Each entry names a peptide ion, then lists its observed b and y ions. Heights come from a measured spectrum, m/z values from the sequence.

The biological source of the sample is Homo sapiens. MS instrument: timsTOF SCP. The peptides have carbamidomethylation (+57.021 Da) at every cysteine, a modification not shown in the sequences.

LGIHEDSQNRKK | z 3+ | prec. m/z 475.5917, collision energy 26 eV
275.208 4 y2+
284.197 4 b3+
333.166 6 b6++
337.209 5 y5++
380.725 11 y6++
421.256 6 b4+
431.309 8 y3+
438.238 11 y7++
497.733 4 b9++
502.760 14 y8++
545.352 11 y4+
550.298 3 b5+
571.289 100 y9++
575.784 6 b10++
627.831 25 y10++
639.831 12 b11++
656.342 63 y11++
665.325 19 b6+
673.410 4 y5+
752.357 3 b7+
760.442 3 y6+
875.469 6 y7+
880.416 5 b8+
1004.512 7 y8+
1141.571 5 y9+

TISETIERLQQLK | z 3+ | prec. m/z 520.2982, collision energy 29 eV
260.197 4 y2+
388.255 44 y3+
514.317 88 y8++
516.314 26 y4+
532.261 35 b5+
564.840 49 y9++
586.320 36 b10++
629.362 62 y10++
645.345 44 b6+
672.878 100 y11++
706.891 54 b12++
729.420 43 y12++
914.542 37 y7+
1027.626 32 y8+
1128.674 25 y9+

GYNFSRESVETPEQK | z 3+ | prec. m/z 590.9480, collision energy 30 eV
482.203 75 b4+
645.320 88 y11++
718.854 90 y12++
725.337 100 b6+
748.836 95 b13++
812.866 71 b14++

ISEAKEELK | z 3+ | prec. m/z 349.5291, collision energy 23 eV
359.211 22 y6++
401.203 21 b4+
423.732 40 y7++
529.298 100 b5+
646.377 29 y5+
717.414 35 y6+

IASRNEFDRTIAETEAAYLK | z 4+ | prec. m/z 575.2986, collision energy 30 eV
260.197 71 y2+
423.260 45 y3+
462.737 96 y8++
494.297 66 y4+
565.334 91 y5+
595.799 94 b10++
652.341 85 b11++
671.347 71 b6+
687.860 63 b12++
694.377 22 y6+
752.381 68 b13++
795.425 26 y7+
802.905 79 b14++
814.420 24 y14++
867.426 100 b15++
902.945 40 b16++

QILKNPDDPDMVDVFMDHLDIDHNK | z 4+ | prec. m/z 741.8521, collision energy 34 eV
242.150 100 b2+
261.156 37 y2+
355.234 27 b3+
398.215 30 y3+
405.229 59 b7++
462.743 56 b8++
483.329 37 b4+
496.251 39 y8++
513.242 35 y4+
553.765 54 y9++
568.783 49 b10++
597.372 53 b5+
619.285 31 y10++
692.819 66 y11++
741.351 56 b13++
741.353 92 y6+
742.354 37 y12++
799.867 46 y13++
809.452 44 b7+
849.401 4 y14++
854.437 20 y7+
914.921 37 y15++
924.479 46 b8+
972.435 27 y16++
991.496 33 y8+
1020.961 53 y17++
1136.558 15 b10+
1237.563 37 y10+